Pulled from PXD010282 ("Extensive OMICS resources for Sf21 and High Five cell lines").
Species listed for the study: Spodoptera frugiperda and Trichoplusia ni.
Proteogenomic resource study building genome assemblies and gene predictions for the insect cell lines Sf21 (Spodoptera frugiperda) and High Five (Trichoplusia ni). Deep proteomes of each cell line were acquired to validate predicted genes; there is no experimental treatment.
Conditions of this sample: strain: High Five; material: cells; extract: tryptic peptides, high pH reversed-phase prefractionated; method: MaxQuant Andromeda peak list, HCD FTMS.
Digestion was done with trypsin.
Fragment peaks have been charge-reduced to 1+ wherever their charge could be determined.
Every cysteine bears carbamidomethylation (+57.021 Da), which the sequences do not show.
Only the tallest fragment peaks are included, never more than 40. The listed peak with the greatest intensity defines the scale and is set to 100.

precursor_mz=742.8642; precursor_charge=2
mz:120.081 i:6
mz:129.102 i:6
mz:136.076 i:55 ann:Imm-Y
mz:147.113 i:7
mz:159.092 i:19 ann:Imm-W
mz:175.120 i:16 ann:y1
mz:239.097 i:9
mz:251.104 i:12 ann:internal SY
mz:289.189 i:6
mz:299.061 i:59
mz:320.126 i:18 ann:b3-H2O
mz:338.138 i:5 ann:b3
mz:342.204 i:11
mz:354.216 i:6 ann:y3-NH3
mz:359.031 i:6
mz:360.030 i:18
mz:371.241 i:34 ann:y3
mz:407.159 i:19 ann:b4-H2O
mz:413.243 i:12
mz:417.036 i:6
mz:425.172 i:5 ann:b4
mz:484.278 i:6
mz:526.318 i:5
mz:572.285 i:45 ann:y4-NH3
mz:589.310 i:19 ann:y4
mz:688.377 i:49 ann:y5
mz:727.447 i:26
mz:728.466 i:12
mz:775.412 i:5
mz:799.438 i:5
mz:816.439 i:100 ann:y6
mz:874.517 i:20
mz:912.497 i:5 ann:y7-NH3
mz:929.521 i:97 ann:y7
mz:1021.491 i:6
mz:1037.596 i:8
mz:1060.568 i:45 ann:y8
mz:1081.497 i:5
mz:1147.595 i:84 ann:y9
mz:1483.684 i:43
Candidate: SSYSMLQVW(+31.99)PVR - fairly confident, 90%
Elemental formula: C66H101N17O20S | Calculated mass: 1483.7129 Da | Mass error: +0.6 ppm | Share of listed intensity explained: 69% | Bond coverage: 8 of 11 | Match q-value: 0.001 | Organism: Trichoplusia ni | Stretches of unproven order: S1-Y3, P10-V11